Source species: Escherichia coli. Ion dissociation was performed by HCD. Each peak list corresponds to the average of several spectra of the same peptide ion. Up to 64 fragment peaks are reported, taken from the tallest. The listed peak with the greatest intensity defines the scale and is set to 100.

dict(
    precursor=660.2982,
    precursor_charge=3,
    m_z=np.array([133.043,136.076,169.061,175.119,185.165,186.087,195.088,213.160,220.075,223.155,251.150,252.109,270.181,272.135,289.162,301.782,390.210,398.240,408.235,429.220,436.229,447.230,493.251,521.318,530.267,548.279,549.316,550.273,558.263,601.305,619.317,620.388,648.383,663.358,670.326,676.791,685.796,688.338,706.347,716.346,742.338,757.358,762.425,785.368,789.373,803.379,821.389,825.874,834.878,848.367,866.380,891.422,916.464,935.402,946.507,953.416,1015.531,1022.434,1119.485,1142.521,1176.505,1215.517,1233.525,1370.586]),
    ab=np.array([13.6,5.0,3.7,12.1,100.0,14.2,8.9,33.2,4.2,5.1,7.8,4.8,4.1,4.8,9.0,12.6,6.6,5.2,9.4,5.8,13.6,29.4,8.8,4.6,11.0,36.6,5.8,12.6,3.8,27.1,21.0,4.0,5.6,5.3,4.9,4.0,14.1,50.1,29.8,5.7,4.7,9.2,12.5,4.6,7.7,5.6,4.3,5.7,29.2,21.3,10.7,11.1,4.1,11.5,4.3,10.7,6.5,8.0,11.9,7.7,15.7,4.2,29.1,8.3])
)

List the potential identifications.
VLGQLH[+79.9663]GGPSSC[+57.0215]SATGTNR
Probability: 0.99
Next best: none found

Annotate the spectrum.
ion	m/z
imm(C(cam))	133.043
y1	175.119
a2	185.165
GQ internal	186.087
b2	213.160
b3	270.181
y2-NH3	272.135
y2	289.162
y3	390.210
b4	398.240
y4-H2O	429.220
y4	447.230
y5-H2O	530.267
y5	548.279
y6-H2O	601.305
y6	619.317
y7-H2O	688.338
y7	706.347
b7	785.368
y8-H2O	848.367
y8	866.380
y9-H2O	935.402
y9	953.416
y10-H2O	1022.434
y11-H2O	1119.485
y12-H2O	1176.505
y13-H2O	1233.525

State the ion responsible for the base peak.
The peak at m/z 185.165 is the ion a2, which here means the first 2 residues (VL), charge 1+, minus CO.

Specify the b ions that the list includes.
b2, b3, b4 and b7.

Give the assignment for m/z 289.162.
mz=289.162; ion=y2; description=the last 2 residues (NR), charge 1+

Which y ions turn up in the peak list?
y1, y2, y3, y4, y5, y6, y7, y8 and y9.